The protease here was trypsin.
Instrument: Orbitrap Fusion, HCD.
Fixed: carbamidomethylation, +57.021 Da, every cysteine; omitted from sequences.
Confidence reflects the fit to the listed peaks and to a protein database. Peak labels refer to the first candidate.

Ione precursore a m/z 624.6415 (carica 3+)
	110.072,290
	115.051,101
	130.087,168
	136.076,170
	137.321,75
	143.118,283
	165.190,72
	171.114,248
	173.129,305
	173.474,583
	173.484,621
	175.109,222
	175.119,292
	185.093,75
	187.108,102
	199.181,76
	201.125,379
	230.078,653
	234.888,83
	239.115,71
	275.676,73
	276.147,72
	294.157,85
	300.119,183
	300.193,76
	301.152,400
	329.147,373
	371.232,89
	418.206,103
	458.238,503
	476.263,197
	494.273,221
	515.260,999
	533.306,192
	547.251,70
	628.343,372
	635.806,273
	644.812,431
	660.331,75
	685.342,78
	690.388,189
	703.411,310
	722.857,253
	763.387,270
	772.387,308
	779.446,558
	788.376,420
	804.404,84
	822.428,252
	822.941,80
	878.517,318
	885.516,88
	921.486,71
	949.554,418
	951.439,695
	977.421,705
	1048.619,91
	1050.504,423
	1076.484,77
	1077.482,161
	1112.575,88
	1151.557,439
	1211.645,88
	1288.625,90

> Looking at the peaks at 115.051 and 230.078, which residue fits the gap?
They sit 115.027 apart, and that matches aspartate (D) (residue mass 115.027).

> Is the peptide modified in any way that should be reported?
No, there is none to report.

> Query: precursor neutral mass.
A neutral mass of 1870.903 Da follows from (m/z − 1.00728) × 3.

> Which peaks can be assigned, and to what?
imm(H) at 110.072, b2+ at 115.051, imm(Y) at 136.076, internal-LG-CO at 143.118, internal-LG at 171.114, internal-TV-CO at 173.129, y1+ at 175.119, internal-TV at 201.125, b3+ at 230.078, internal-HT at 239.115, internal-GVH at 294.157, a4+ at 301.152, b4+ at 329.147, y4+ at 458.238, y5+ at 515.260, y6+ at 628.343, y11-H2O++ at 635.806, y11++ at 644.812, y12-H2O++ at 685.342, y13++ at 722.857, y14-H2O++ at 763.387, y14++ at 772.387, y7+ at 788.376, b9-H2O+ at 804.404, b10+ at 921.486, y8+ at 951.439, y9+ at 1050.504, y10+ at 1151.557, y11+ at 1288.625

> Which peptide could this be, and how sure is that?
GGDVVGVHTVYCLGPGER (0.99)

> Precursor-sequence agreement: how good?
The calculated value is m/z 624.6405, and the resulting error is +1.6 ppm.